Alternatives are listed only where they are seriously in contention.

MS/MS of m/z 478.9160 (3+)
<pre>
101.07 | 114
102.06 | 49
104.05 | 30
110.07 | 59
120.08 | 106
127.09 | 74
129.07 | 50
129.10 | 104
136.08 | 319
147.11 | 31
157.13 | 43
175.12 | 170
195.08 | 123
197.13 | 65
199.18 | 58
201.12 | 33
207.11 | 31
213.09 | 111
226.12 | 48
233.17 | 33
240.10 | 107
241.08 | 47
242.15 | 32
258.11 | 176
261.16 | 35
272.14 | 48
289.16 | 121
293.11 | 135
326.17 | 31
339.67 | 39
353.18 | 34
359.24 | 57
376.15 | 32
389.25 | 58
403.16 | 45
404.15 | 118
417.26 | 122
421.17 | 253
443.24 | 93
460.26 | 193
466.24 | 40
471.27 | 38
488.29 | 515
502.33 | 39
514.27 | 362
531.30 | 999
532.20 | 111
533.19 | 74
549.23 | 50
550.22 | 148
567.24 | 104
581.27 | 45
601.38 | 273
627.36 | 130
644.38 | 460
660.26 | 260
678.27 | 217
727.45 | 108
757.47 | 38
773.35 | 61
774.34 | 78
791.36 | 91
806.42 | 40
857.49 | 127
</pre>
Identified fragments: 175.12 (y1 +R) | 289.16 (y2 +N) | 460.26 (y3 +K(carb)) | 531.30 (y4 +A) | 644.38 (y5 +I) | 757.47 (y6 +L) | 258.11 (b2 +QE) | 421.17 (b3 +Y) | 550.22 (b4 +E) | 678.27 (b5 +Q) | 791.36 (b6 +L) | 272.14 (y2-NH3) | 443.24 (y3-NH3) | 514.27 (y4-NH3) | 627.36 (y5-NH3) | 240.10 (b2-H2O) | 241.08 (b2-NH3) | 403.16 (b3-H2O) | 404.15 (b3-NH3) | 532.20 (b4-H2O) | 533.19 (b4-NH3) | 660.26 (b5-H2O) | 773.35 (b6-H2O) | 774.34 (b6-NH3) | 101.07 (a1) | 242.15 (internal-QL) | 293.11 (internal-EY) | 102.06 (immonium E) | 136.08 (immonium Y)
Rank 1: QEYEQLIAK(carb)NR
Probability correct: 90%
Lower-ranked matches: -
Modified residues: carbamylation on K9
Formula: C61H99N19O21
Calculated mass: 1433.7263 Da
Mass error: -0.1 ppm
Backbone bonds with an ion: 9 of 10
From protein: Keratin, type I cytoskeletal 9 (KRT9, P35527)
Protein positions: 328-338
Residues the ladder does not order: Q1-E2

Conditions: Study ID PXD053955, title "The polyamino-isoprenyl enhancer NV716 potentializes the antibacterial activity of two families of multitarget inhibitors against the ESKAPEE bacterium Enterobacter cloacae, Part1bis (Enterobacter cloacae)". Origin (species): Enterobacter cloacae. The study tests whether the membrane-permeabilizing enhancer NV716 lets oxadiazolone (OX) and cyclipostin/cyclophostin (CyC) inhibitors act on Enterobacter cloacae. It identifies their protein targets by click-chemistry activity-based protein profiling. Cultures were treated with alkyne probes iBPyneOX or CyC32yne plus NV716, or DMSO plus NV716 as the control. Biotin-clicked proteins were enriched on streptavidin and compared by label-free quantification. Sample details: strain: ATCC 23355; material: cell lysate; extract: streptavidin enrichment of click-labelled proteins. The digestion used trypsin. MS/MS acquired on Q Exactive Plus. Where isotope peaks gave a fragment's charge, it was converted to its singly charged m/z.